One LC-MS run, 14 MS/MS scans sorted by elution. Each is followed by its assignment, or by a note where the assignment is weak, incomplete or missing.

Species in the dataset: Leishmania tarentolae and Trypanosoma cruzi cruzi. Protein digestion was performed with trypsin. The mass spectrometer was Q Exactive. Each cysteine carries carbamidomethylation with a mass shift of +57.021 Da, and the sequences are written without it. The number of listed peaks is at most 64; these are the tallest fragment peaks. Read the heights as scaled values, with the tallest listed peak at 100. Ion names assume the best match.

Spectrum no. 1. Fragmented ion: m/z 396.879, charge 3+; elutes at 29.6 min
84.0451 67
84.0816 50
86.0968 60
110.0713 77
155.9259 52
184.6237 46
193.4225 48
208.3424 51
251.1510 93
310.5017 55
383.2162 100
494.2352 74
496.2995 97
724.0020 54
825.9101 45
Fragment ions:
ion	m/z
y3	383.2162
y4	496.2995
b2	251.1510
b4	494.2352
imm(E-H2O)	84.0451
imm(L/I)	86.0968
imm(H)	110.0713
Top hit: HLENAQLAHR
Estimated probability: 0.90
Molecular formula: C50H81N19O15; Monoisotopic mass: 1187.6160 Da

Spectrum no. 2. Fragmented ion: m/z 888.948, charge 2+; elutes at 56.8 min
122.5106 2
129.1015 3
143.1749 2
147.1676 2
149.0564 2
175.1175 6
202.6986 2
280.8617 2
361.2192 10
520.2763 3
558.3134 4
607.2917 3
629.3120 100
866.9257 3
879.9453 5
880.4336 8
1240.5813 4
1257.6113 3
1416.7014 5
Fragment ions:
ion	m/z
y1	175.1175
y3	361.2192
y11	1257.6113
y11++	629.3120
b4	520.2763
y11-NH3	1240.5813
precursor-H2O++	879.9453
precursor-NH3++	880.4336
Top hit: YKLDPSTPRENDVSR
Estimated probability: 0.60

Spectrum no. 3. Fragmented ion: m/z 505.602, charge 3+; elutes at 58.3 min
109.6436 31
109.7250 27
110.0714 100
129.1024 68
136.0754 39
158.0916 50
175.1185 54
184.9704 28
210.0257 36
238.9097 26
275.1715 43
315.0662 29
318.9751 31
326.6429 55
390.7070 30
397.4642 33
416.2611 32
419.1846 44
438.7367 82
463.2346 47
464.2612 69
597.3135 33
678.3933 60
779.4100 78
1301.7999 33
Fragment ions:
ion	m/z
y1	175.1185
y3	416.2611
y6	779.4100
y7++	438.7367
y1-NH3	158.0916
imm(H)	110.0714
Top hit: KHLEMPPEHQLR
Estimated probability: 0.90
Molecular formula: C66H107N21O18S; Monoisotopic mass: 1513.7824 Da

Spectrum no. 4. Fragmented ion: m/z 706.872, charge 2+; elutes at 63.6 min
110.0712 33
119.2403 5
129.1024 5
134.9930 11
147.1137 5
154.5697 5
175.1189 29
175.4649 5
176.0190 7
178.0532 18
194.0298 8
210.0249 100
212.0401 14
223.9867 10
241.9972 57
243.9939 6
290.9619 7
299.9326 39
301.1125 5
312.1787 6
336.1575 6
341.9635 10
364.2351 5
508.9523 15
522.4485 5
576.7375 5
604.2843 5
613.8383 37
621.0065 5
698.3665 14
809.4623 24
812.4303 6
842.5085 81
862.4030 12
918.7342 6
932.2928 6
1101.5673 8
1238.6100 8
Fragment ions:
ion	m/z
y1	175.1189
y2	312.1787
y7	809.4623
y10++	613.8383
b3	301.1125
b5	604.2843
b10	1101.5673
b11	1238.6100
precursor-NH3++	698.3665
imm(H)	110.0712
Top hit: ADNFRPLSISHR
Estimated probability: 0.90
Molecular formula: C61H97N21O18; Monoisotopic mass: 1411.7320 Da

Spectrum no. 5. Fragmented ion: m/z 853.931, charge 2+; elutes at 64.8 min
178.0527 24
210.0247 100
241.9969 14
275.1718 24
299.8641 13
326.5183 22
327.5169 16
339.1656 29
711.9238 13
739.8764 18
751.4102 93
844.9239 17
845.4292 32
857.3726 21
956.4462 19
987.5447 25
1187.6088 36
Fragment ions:
ion	m/z
y3	275.1718
y7	751.4102
y9	987.5447
y11	1187.6088
y13++	739.8764
b7	857.3726
b8	956.4462
b3-H2O	339.1656
precursor-H2O++	844.9239
precursor-NH3++	845.4292
Top hit: EVQYAEHVPEHLGAK
Estimated probability: 0.90
Molecular formula: C76H115N21O24; Monoisotopic mass: 1705.8424 Da

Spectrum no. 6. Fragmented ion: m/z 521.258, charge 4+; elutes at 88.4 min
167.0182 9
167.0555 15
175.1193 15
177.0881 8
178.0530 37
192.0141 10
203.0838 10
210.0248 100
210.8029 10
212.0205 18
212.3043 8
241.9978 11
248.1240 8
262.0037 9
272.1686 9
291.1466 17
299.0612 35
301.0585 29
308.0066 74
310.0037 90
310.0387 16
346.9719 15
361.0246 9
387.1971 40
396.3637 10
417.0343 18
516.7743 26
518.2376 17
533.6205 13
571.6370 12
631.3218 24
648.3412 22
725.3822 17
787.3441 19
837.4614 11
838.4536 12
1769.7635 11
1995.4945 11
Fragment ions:
ion	m/z
y1	175.1193
y3	387.1971
y4	518.2376
y5	631.3218
y12++	648.3412
b7	787.3441
Top hit: KGMMAMHPPGKDGLLMPDR
Estimated probability: 0.90
Molecular formula: C88H148N26O24S4; Monoisotopic mass: 2081.0043 Da

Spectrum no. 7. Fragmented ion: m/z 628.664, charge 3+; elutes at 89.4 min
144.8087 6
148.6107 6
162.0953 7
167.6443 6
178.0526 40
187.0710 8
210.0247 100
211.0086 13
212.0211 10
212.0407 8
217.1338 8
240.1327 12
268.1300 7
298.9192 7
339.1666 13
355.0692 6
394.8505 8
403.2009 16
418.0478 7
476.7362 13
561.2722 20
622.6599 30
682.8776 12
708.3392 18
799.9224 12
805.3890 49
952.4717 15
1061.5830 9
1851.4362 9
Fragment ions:
ion	m/z
y5	561.2722
y6	708.3392
y7	805.3890
y7++	403.2009
y8	952.4717
y8++	476.7362
y12++	682.8776
y14++	799.9224
b2	187.0710
b3-H2O	268.1300
b4-H2O	339.1666
b10-H2O	1061.5830
precursor-H2O+++	622.6599
Top hit: EGVAYKVGKFPFNANSR
Estimated probability: 0.90
Molecular formula: C86H130N24O24; Monoisotopic mass: 1882.9690 Da

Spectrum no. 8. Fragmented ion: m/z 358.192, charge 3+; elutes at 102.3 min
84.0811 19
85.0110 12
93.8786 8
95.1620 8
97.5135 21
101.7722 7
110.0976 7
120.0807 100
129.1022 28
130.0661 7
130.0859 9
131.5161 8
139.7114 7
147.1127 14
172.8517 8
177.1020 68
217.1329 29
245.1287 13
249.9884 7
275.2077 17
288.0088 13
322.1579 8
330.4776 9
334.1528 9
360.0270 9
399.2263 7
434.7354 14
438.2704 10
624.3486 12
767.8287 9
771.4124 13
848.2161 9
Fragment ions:
ion	m/z
y1	147.1127
y2	275.2077
y3	438.2704
y4	624.3486
y5	771.4124
y6++	434.7354
y1-H2O	129.1022
y1-NH3	130.0859
a2	177.1020
int. FP-CO	217.1329
int. FP	245.1287
int. FW	334.1528
imm(K-NH3)	84.0811
imm(F)	120.0807
Top hit: GFPFWYKK
Estimated probability: 0.99
Molecular formula: C57H73N11O10; Monoisotopic mass: 1071.5542 Da

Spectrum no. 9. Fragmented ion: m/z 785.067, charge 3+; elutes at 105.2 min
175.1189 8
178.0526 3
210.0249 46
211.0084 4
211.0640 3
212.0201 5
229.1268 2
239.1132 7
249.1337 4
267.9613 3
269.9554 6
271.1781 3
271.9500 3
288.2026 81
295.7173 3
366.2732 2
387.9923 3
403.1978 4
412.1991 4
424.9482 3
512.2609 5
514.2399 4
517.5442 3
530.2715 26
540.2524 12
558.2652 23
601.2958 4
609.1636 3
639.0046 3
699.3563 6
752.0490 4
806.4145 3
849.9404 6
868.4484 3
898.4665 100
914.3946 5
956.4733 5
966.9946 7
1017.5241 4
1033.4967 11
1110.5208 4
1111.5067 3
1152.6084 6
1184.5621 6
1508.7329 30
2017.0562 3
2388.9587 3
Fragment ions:
ion	m/z
y1	175.1189
y2	288.2026
y9++	601.2958
y11++	699.3563
y13++	806.4145
y14++	849.9404
y15++	898.4665
y16++	966.9946
y17++	1017.5241
b5	558.2652
b9	956.4733
b11	1152.6084
b18++	1033.4967
y2-NH3	271.1781
y9-NH3	1184.5621
b4-H2O	403.1978
b5-H2O	540.2524
a5	530.2715
int. TH	239.1132
Top hit: VGYTHPSTLPVPCAQRWDLR
Estimated probability: 0.90
Molecular formula: C105H161N31O29S; Monoisotopic mass: 2352.1797 Da

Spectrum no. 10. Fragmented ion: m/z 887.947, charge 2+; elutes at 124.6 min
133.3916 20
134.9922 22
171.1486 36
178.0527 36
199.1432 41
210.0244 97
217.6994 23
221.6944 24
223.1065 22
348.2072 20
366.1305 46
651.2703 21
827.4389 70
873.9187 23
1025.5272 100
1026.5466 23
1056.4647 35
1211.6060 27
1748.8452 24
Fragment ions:
ion	m/z
y7	827.4389
y9	1025.5272
y10	1211.6060
b2	199.1432
a2	171.1486
int. SYD	366.1305
Top hit: VVSYDWPTPHFDALK
Estimated probability: 0.90
Molecular formula: C85H119N19O23; Monoisotopic mass: 1773.8726 Da

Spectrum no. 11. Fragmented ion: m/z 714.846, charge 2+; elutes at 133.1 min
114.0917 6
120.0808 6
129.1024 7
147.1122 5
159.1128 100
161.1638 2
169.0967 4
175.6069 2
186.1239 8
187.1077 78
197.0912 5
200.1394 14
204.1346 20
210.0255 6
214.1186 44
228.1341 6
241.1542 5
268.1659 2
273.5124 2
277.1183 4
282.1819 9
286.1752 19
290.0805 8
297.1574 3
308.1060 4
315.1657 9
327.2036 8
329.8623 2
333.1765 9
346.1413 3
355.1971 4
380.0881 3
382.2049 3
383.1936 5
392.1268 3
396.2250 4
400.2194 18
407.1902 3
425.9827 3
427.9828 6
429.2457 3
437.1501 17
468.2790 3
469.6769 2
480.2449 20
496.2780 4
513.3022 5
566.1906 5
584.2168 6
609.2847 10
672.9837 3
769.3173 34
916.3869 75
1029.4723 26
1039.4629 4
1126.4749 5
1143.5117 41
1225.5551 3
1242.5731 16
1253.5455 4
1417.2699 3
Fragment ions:
ion	m/z
y1	147.1122
y2	204.1346
y3	333.1765
y4	480.2449
y5	609.2847
y6	769.3173
y7	916.3869
y8	1029.4723
y9	1143.5117
y10	1242.5731
b2	187.1077
b3	286.1752
b4	400.2194
b5	513.3022
b10	1225.5551
y1-H2O	129.1024
y2-H2O	186.1239
y3-H2O	315.1657
b2-H2O	169.0967
b3-H2O	268.1659
b4-H2O	382.2049
b4-NH3	383.1936
b5-NH3	496.2780
a2	159.1128
int. NI-CO	200.1394
int. VN	214.1186
int. NI	228.1341
int. EF	277.1183
int. CE	290.0805
int. FC	308.1060
int. VNI	327.2036
int. FCE	437.1501
int. CEFE	566.1906
int. FCEF	584.2168
imm(F)	120.0808
Top hit: SVVNIFCEFEGK
Estimated probability: 0.99
Molecular formula: C64H97N15O20S; Monoisotopic mass: 1427.6755 Da

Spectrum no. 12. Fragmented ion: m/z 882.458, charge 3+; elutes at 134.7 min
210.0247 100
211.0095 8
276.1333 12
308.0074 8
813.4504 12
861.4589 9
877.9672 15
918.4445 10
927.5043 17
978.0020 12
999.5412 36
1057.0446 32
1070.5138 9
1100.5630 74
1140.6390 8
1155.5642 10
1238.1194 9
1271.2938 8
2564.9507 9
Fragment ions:
ion	m/z
y13++	813.4504
y14++	877.9672
y15++	927.5043
y17++	999.5412
y18++	1057.0446
y19++	1100.5630
y21++	1238.1194
int. FQ	276.1333
Top hit: VAFQSDGSVEEVPLANIMIWQRR
Estimated probability: 0.90
Molecular formula: C117H185N33O35S; Monoisotopic mass: 2644.3432 Da

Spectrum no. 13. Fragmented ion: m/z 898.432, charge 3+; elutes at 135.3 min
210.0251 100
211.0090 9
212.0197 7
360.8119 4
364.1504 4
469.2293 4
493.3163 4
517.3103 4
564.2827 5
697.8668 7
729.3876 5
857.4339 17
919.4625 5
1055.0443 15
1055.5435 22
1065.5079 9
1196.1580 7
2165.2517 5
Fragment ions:
ion	m/z
y7	729.3876
y16++	919.4625
y18++	1065.5079
b5	564.2827
Top hit: (pyro)-QPQNLYELCEWGHQVVAPASIDR
Estimated probability: 0.60

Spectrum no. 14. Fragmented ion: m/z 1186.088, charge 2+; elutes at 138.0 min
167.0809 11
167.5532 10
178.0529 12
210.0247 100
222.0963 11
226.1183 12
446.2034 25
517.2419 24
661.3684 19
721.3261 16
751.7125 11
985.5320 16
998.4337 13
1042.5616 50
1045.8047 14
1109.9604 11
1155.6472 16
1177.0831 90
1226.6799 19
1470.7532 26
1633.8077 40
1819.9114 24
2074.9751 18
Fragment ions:
ion	m/z
y5	661.3684
y8	985.5320
y9	1042.5616
y10	1155.6472
y11	1226.6799
y13	1470.7532
y14	1633.8077
y15	1819.9114
b2	226.1183
b7-NH3	721.3261
b9-H2O	998.4337
precursor-H2O++	1177.0831
Top hit: QPAPSAWYDEALGPLNPEFLR
Estimated probability: 0.90
Molecular formula: C110H159N27O32; Monoisotopic mass: 2370.1644 Da